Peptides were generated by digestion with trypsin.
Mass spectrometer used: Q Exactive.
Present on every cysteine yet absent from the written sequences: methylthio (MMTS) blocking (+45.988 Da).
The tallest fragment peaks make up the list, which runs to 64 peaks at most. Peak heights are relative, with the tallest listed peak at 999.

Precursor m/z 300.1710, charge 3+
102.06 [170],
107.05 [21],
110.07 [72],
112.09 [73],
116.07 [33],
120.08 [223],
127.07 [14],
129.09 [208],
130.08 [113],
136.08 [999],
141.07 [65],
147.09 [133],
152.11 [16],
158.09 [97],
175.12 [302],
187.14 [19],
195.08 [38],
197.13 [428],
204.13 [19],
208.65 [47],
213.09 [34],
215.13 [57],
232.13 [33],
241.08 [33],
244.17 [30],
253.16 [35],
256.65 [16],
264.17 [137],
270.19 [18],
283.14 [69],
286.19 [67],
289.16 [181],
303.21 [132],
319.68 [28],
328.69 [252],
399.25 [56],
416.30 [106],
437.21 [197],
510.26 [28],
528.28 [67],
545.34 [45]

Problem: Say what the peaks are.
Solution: 175.12 [y1 +R], 303.21 [y2 +K], 152.11 [y2²⁺], 416.30 [y3 +L], 208.65 [y3²⁺], 545.34 [y4 +E], 158.09 [y1-NH3], 286.19 [y2-NH3], 264.17 [y4-H2O²⁺], 328.69 [y5-H2O²⁺], 197.13 [a2], 102.06 [immonium E], 112.09 [immonium R-NH3]

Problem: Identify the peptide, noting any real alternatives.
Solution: (-17.03)-QIEELKR
Match probability: 0.95

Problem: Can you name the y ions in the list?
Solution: y1, y2, y3 and y4.